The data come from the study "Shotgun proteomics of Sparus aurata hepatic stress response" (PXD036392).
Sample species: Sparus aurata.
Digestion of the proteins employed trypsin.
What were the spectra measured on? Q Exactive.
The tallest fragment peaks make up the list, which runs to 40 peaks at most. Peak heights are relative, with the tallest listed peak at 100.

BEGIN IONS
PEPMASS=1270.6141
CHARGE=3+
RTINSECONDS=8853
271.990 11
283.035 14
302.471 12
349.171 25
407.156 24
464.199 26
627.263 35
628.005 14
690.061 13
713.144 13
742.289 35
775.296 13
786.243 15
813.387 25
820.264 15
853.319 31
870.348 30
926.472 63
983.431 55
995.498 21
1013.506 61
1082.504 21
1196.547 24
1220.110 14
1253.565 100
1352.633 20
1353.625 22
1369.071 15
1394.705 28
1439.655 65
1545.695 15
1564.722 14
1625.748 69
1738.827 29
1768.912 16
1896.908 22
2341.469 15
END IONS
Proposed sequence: SPQSLHYISPQGVNEYLSAIWSVGNVIQDYDSDK
Estimated probability: 0.99
Could also be: nothing close
Mods: none
Molecular formula: C170H253N43O57
Calculated mass: 3808.8220 Da
Share of listed intensity explained: 80%
Bond coverage: 18 of 33
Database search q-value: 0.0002
Protein: Copine-3 (CPNE3, A0A671Z1F3)
Position in protein: 306-339
Species: Sparus aurata
Precursor neutral mass: 3808.820 Da
Stretches of unproven order: S1-Y7, P10-V13, N14-L17, S18-A19, S32-K34
Ions assigned:
349.171 y3
464.199 y4
627.263 y5
742.289 y6
870.348 y7
983.431 y8
1082.504 y9
1196.547 y10
1253.565 y11
1352.633 y12
1439.655 y13
1625.748 y14
1738.827 y15
1896.908 y17
813.387 b7
926.472 b8
1013.506 b9
1394.705 b13
853.319 y7-NH3
995.498 b9-H2O
407.156 int. NEY
1353.625 y12+i